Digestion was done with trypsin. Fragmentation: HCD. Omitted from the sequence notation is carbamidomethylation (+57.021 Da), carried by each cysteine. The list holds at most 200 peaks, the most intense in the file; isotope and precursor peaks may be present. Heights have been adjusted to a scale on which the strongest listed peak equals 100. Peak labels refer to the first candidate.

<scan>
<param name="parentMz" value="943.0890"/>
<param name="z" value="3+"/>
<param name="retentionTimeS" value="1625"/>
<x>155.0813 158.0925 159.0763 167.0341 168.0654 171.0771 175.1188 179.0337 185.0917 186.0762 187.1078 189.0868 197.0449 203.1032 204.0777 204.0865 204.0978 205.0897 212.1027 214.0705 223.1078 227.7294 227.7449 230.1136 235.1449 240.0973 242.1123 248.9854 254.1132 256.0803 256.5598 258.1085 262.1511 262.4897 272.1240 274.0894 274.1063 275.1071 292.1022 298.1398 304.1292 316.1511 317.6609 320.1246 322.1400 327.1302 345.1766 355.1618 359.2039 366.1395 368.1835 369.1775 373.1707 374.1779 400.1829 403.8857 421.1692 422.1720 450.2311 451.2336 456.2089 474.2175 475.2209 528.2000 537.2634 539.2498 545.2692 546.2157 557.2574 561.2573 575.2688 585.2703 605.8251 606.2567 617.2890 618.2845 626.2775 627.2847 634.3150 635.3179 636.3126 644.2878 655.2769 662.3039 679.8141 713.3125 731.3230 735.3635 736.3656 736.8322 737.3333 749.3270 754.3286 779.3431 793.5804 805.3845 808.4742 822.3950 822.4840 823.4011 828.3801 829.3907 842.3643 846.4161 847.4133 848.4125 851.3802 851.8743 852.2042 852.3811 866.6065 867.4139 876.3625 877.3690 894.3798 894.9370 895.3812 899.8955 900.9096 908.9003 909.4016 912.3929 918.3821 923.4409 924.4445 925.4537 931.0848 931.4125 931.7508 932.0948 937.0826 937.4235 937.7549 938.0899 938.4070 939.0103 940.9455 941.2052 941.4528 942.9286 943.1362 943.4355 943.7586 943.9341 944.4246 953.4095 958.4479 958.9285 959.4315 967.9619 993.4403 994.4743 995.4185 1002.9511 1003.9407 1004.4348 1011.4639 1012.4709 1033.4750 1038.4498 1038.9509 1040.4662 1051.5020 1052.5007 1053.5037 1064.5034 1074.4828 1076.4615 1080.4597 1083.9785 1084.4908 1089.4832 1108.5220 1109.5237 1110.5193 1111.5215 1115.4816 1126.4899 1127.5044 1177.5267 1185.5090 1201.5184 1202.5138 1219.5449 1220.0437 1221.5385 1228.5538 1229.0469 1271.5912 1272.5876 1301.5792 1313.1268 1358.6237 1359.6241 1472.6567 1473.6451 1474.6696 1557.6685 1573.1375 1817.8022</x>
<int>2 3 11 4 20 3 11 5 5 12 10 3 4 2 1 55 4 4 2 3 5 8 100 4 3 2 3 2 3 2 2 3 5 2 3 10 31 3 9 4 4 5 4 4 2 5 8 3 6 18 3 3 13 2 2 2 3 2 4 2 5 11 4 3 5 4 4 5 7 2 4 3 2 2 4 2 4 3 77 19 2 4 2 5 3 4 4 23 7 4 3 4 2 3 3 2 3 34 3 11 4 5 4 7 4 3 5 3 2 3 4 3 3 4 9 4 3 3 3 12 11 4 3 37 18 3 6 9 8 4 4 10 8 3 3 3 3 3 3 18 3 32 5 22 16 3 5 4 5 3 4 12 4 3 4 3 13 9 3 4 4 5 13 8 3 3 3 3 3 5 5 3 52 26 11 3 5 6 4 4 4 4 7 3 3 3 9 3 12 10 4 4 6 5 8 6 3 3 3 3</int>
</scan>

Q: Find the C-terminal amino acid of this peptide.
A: R (arginine).

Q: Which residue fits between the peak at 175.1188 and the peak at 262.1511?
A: A residue mass of 87.0320, that of serine (S), matches the observed gap of 87.0323.

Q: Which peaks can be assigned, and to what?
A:
634.3150  y6+
1108.5220  y12+
923.4409  y9+
822.3950  y8+
274.1063  b3+
1109.5237  y12+ isotope
735.3635  y7+
635.3179  y6+ isotope
924.4445  y9+ isotope
1051.5020  y11+
1011.4639  b10+
373.1707  b4+
1271.5912  y13+
908.9003  y18++
994.4743  y10+
823.4011  y8+ isotope
909.4016  y18++ isotope
175.1188  y1+
474.2175  b5+
159.0763  b2+
1110.5193  y12+ 2nd isotope
1272.5876  y13+ isotope
937.4235  precursor-NH3+++
1012.4709  b10+ isotope
894.3798  b9-H2O+
1472.6567  y15+
345.1766  a4+
937.7549  precursor-NH3+++ isotope
1052.5007  y11+ isotope
557.2574  b6-H2O+
736.3656  y7+ isotope
1358.6237  y14+
1126.4899  b11+
456.2089  b5-H2O+
851.3802  y17++
1359.6241  y14+ isotope
262.1511  y2+
537.2634  y5+
662.3039  b7+
316.1511  internal DVT
185.0917  internal PS
317.6609  y6++
912.3929  b9+
993.4403  b10-H2O+
644.2878  b7-H2O+
475.2209  b5+ isotope
450.2311  y4+
298.1398  internal DVT-H2O
937.0826  precursor-H2O+++
230.1136  internal TQ
575.2688  b6+
617.2890  y6-NH3+
1177.5267  y23++
731.3230  b8-H2O+
736.8322  y15++
749.3270  b8+
1053.5037  y11+ 2nd isotope
1220.0437  y24-NH3++ isotope
679.8141  y14++
852.3811  y17++ 2nd isotope
895.3812  b9-H2O+ isotope
275.1071  b3+ isotope
171.0771  internal TS-H2O
272.1240  internal PSS
189.0868  internal TS
368.1835  y7++
851.8743  y17++ isotope
158.0925  y1-NH3+
925.4537  y9+ 2nd isotope
1074.4828  y21-H2O++
1111.5215  y12+ 3rd isotope
254.1132  internal PSS-H2O
737.3333  y15++ isotope
355.1618  b4-H2O+
1219.5449  y24-NH3++
899.8955  y18-H2O++
938.0899  precursor-NH3+++ 2nd isotope
212.1027  internal TQ-H2O
451.2336  y4+ isotope
374.1779  b4+ isotope
203.1032  internal TT

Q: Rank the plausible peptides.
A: SADVTTSSYVDTQNSYGGATSTPSSTSR (prob. 0.99)

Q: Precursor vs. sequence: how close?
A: Using the theoretical m/z of 943.0882, one obtains an error of +0.8 ppm.

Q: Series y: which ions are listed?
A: y1, y2, y4, y5, y6, y7, y8, y9, y10, y11, y12, y13, y14, y15, y17, y18 and y23.